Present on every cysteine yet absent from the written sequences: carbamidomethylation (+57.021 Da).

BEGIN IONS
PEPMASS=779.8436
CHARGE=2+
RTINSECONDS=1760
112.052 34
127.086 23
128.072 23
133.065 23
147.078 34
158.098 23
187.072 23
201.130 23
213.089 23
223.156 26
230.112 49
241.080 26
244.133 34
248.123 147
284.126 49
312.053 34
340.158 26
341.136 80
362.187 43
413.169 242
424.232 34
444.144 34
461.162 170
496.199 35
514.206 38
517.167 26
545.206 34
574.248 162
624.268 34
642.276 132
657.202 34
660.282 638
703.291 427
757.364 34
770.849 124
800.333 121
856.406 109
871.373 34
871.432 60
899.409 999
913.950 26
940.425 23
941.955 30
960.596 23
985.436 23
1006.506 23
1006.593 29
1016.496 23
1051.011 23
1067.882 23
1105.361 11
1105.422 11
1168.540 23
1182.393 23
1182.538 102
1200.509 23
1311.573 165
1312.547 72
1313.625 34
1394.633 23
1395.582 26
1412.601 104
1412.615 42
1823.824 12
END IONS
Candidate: unidentified

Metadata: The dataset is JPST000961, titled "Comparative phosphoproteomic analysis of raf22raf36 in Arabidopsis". Species of origin: Arabidopsis thaliana. The protease used was trypsin. The mass spectrometer was TripleTOF 5600.